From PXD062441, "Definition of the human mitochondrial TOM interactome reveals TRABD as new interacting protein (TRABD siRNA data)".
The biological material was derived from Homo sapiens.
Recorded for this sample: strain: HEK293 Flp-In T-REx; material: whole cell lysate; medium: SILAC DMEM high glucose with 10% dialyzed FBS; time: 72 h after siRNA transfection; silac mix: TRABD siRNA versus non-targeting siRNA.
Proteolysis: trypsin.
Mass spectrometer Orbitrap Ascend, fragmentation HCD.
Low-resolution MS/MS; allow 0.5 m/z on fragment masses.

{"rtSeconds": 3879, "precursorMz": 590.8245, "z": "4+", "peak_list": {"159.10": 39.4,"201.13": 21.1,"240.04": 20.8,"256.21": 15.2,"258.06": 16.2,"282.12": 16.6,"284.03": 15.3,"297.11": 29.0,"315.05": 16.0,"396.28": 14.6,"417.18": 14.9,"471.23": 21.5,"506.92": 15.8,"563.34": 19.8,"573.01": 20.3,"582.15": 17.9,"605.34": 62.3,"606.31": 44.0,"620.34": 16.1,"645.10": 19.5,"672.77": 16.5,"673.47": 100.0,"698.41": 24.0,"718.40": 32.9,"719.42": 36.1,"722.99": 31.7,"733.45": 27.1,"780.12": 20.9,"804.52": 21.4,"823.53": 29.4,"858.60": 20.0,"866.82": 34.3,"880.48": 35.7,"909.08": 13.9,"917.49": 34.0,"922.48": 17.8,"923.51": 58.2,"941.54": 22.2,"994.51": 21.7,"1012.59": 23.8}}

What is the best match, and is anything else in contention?
1. ISVAGVTSSNVGYLAHAIHQVTK[Label:13C(6)15N(2)] (99%)

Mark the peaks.
201.13 is b2, 256.21 is y2, 282.12 is b3-H2O, 471.23 is y8 2+, 506.92 is y9 2+, 563.34 is y10 2+, 620.34 is y5, 645.10 is y11 2+ or y18 3+, 673.47 is y12 2+, 722.99 is y13 2+, 733.45 is y6, 780.12 is y14 2+, 804.52 is y7, 823.53 is y15 2+, 866.82 is y16 2+, 917.49 is y17 2+, 923.51 is y8-H2O, 941.54 is y8, 994.51 is b20-H2O 2+ or y9-H2O, 1012.59 is y9